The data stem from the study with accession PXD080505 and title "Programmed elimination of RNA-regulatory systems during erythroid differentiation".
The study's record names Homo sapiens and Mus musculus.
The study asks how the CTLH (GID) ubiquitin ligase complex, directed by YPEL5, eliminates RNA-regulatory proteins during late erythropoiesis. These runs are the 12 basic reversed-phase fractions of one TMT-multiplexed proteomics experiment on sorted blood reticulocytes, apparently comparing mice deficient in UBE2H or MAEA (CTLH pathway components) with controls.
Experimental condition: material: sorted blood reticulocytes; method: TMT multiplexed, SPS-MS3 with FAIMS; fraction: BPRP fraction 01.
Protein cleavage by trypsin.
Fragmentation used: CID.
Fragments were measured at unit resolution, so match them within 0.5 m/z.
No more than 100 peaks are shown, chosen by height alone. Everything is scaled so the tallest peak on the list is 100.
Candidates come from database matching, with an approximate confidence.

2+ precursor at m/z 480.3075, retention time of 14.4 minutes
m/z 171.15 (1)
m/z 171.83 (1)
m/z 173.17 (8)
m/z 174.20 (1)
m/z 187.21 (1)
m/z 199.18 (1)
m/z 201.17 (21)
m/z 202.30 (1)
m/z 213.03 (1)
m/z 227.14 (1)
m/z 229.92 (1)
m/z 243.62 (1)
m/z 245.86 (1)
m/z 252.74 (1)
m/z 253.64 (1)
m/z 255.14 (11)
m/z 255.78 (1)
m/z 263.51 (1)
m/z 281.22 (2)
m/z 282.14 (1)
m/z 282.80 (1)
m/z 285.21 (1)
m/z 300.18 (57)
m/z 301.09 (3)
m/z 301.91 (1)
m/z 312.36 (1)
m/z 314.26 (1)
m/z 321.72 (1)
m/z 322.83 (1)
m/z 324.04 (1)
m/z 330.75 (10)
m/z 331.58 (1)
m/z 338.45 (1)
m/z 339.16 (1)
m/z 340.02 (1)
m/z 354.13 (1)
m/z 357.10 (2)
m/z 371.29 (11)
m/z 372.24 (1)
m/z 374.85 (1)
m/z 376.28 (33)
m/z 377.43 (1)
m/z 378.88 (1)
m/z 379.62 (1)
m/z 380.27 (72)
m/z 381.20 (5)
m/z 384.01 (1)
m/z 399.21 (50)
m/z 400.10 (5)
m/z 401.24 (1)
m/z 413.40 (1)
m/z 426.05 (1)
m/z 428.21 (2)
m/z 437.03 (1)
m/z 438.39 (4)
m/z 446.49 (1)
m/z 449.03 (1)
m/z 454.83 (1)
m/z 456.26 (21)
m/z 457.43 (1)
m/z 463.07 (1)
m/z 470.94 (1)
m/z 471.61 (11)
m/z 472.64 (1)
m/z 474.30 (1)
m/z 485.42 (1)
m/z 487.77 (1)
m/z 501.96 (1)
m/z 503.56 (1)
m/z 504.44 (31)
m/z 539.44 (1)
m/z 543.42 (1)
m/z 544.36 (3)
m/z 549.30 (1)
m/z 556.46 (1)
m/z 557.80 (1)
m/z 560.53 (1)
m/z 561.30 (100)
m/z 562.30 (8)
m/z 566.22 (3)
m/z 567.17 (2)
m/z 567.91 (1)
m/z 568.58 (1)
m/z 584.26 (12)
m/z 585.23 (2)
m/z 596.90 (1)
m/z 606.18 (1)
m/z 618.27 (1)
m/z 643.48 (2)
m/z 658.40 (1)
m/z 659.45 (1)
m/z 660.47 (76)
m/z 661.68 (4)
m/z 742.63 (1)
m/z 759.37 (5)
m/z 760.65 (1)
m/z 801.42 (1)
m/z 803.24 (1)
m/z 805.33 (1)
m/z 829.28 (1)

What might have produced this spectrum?
SLVVGQK(tmt)
ID confidence: high, 99%
Lower-ranked matches: none

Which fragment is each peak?
a2+ at 173.17, b2+ at 201.17, b3+ at 300.18, y4++ at 330.75, a4+ at 371.29, y1+ at 376.28, y1+ isotope at 377.43, y5++ at 380.27, b4+ at 399.21, b4+ isotope at 400.10, b5-H2O+ at 438.39, b5+ at 456.26, b5+ isotope at 457.43, prec-H2O++ at 471.61, y2+ at 504.44, y3-NH3+ at 544.36, y3+ at 561.30, y3+ isotope at 562.30, b6-H2O+ at 566.22, b6+ at 584.26, b6+ isotope at 585.23, y4+ at 660.47, y5+ at 759.37

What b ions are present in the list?
b2, b3, b4, b5 and b6.